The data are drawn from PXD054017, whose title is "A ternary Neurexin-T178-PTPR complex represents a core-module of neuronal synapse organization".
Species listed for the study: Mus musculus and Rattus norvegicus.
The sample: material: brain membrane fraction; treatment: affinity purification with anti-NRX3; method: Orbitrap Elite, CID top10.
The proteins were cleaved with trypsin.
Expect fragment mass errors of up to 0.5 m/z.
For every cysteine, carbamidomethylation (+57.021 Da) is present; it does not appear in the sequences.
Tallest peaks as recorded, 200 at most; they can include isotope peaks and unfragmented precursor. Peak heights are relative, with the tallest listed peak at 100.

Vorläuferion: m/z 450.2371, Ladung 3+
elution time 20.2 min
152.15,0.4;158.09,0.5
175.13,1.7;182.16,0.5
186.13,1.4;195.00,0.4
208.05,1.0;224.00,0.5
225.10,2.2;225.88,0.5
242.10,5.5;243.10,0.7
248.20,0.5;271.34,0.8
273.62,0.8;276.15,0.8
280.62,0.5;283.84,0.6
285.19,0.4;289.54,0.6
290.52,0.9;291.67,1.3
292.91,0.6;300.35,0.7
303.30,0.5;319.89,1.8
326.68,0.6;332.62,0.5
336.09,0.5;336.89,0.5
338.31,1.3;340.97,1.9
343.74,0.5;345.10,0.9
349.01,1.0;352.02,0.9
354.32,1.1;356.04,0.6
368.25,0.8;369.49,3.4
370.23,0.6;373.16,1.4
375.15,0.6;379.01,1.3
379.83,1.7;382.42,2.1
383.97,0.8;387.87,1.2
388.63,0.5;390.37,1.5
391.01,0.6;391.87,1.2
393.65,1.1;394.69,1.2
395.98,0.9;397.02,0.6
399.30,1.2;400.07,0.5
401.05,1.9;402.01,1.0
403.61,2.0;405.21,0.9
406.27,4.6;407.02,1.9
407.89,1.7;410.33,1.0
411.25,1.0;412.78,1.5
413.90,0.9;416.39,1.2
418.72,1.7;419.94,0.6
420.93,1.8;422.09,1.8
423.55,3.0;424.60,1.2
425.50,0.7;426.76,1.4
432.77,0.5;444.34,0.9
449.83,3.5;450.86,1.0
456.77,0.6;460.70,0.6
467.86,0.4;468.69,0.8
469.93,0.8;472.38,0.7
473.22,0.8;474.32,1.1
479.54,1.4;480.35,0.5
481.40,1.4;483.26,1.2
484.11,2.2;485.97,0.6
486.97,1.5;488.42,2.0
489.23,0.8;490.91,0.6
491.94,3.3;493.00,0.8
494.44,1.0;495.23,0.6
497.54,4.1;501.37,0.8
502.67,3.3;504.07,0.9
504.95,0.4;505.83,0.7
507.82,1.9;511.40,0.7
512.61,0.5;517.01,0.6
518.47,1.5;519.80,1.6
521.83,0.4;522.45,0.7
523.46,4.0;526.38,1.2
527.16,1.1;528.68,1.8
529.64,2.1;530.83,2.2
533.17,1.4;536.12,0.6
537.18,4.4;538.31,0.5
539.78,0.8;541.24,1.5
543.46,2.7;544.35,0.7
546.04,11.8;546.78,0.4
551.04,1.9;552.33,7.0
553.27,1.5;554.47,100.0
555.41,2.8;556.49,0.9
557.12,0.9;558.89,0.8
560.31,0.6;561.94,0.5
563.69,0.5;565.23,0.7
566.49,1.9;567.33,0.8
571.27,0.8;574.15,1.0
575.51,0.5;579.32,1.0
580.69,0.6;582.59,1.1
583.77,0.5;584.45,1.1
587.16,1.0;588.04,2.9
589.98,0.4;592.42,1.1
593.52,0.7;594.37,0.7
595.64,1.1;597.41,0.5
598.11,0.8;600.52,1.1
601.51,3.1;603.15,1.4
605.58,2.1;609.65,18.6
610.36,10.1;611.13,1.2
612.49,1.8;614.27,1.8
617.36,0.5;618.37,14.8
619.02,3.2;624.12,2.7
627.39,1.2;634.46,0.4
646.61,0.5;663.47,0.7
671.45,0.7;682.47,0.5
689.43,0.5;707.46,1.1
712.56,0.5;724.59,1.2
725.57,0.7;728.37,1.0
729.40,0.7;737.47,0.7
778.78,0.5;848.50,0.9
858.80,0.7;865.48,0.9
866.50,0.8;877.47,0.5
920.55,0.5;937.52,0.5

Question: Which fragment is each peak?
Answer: y4 = 552.33; y6++ = 369.49; y9++ = 554.47; y10++ = 618.37; b2 = 242.10; b4 = 484.11; b10++ = 588.04; y9-NH3++ = 546.04; b2-NH3 = 225.10; y10-H2O++ or y10-NH3++ = 609.65; y4 isotope = 553.27

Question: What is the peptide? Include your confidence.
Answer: LQNQQGKDVYR
Confidence: firm

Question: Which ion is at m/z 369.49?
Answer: m/z 369.49 is labelled y6++, which refers to the last 6 residues (GKDVYR), charge 2+.